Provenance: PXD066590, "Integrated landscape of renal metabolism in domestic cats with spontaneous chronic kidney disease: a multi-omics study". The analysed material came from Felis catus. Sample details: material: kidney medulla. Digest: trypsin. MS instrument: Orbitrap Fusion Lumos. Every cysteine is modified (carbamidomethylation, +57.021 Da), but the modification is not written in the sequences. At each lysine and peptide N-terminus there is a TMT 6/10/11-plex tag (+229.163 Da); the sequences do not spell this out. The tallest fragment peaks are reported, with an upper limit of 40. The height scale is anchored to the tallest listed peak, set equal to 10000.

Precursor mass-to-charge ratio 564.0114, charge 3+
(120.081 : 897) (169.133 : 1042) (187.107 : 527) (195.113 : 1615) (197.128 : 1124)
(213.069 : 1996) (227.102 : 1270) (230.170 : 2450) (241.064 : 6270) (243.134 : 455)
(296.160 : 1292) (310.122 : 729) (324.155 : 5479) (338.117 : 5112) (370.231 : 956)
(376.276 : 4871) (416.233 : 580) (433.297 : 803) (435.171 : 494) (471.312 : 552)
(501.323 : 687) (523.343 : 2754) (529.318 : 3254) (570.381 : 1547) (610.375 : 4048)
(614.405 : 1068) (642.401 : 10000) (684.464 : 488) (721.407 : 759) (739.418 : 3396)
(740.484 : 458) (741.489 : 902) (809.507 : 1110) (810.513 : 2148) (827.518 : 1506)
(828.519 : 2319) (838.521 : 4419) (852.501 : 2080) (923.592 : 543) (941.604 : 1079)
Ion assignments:
376.276,y1
523.343,y2
610.375,y3
739.418,y4
852.501,y5
416.233,b2
529.318,b3
642.401,b4
838.521,b6
721.407,y4-18
501.323,a3
614.405,a4
169.133,internal PV-28
197.128,internal PV
243.134,internal LE
120.081,F immonium
230.170,cleaved tag
Possible sequences: {"Q(deam)GLLPVLESFK": 0.98}
Mods: deamidation on Q1 | Elemental formula: C74[13C]8H134N14[15N]2O21 | Bonds covered: 8 of 10 | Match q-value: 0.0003 | Organism: Felis catus | Stretches of unproven order: Q1-G2, P5-V6